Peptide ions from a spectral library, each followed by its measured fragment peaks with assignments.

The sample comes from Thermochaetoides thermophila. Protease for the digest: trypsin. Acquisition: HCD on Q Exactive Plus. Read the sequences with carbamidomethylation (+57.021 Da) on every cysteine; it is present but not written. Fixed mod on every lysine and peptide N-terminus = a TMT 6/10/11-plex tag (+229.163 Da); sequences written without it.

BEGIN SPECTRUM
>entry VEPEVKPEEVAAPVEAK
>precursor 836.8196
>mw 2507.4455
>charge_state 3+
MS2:
173.461 | 9
173.471 | 16
175.119 | 10
230.169 | 68 (whole tag)
248.180 | 11
301.242 | 10 (a1)
329.237 | 26 (b1)
376.274 | 28 (y1)
430.286 | 8 (a2)
447.311 | 28 (y2)
458.280 | 57 (b2)
502.774 | 7
556.857 | 6
570.854 | 45 (b6++)
576.352 | 14 (y3)
668.359 | 7
683.428 | 8 (PEVK internal)
683.900 | 28 (b8++)
732.379 | 11
732.885 | 12
734.427 | 12
748.422 | 51 (b9++)
760.976 | 9
771.474 | 9
772.475 | 100 (y5)
781.923 | 7
783.439 | 11 (b5)
783.958 | 16
797.958 | 49 (b10++)
812.472 | 7
819.469 | 8
821.795 | 9
830.130 | 7
830.466 | 17
830.811 | 25 (parent-H2O+++)
831.959 | 8
832.975 | 6
833.476 | 73 (b11++)
843.512 | 40 (y6)
854.998 | 10 (y12-NH3++)
863.513 | 10 (y12++)
868.491 | 7
868.994 | 86 (b12++)
913.048 | 13 (y13++)
914.550 | 37 (y7)
944.522 | 28
967.058 | 9 (b14++)
983.573 | 11
1004.540 | 10
1013.613 | 15 (y8)
1026.091 | 61 (y15++)
1031.577 | 14 (b15++)
1038.567 | 7
1067.092 | 7 (b16++)
1090.615 | 21 (y16++)
1139.121 | 8
1139.606 | 10
1140.139 | 23
1142.663 | 9 (y9)
1167.142 | 8
1174.635 | 13
1175.642 | 39
1176.163 | 76
1368.756 | 34 (y11)
END SPECTRUM
Match confidence: confident, 99%